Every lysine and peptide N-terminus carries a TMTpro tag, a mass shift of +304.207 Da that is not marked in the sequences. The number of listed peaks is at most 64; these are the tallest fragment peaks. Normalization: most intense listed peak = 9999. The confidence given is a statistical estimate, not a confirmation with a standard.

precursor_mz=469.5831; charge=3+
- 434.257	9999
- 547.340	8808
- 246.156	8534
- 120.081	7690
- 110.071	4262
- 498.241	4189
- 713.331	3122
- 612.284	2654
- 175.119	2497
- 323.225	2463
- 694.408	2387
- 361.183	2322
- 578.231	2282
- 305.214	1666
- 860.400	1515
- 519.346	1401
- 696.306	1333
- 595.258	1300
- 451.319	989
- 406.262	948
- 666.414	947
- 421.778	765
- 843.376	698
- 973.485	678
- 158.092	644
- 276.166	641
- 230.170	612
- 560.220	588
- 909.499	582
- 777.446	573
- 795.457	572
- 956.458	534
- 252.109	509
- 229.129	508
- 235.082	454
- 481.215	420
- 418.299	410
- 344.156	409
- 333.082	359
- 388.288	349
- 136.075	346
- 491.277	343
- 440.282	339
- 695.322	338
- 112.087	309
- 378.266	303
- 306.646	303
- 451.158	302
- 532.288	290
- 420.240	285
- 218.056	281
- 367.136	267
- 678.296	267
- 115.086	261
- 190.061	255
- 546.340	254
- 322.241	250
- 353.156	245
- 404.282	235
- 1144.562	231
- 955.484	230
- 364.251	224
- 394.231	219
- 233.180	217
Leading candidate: ELFTNHDAR
Certainty: very strong, 99%
Theoretical neutral mass: 1405.7275 Da
Precursor mass error: +0.0 ppm
Share of listed intensity explained: 83%
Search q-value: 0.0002
Source protein: Breast cancer anti-estrogen resistance protein 3 homolog (Bcar3, Q9QZK2)
Location: 537-545
Residues the ladder does not order: none
Fragment matches:
imm(H): 110.071
imm(R-NH3): 112.087
imm(F): 120.081
y1-NH3: 158.092
y1: 175.119
y2-NH3: 229.129
y2: 246.156
int NH: 252.109
whole tag: 305.214
y5++: 306.646
y3-NH3: 344.156
int TNH: 353.156
y3: 361.183
int NHD: 367.136
a1: 406.262
b1: 434.257
y4-NH3: 481.215
y4: 498.241
a2: 519.346
b2: 547.340
y5-NH3: 595.258
y5: 612.284
a3: 666.414
b3: 694.408
y6-H2O: 695.322
y6-NH3: 696.306
y6: 713.331
b4-H2O: 777.446
b4: 795.457
y7-NH3: 843.376
y7: 860.400
b5: 909.499
y8-NH3: 956.458
y8: 973.485
b7-NH3: 1144.562

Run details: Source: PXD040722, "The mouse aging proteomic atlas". The biological source of the sample is Mus musculus. Sample conditions: strain: C57BL/6J; genotype: wild type; mixed in run: ages 6, 15, 24 and 30 months. The digest was prepared with trypsin. The data come from Orbitrap Fusion Lumos.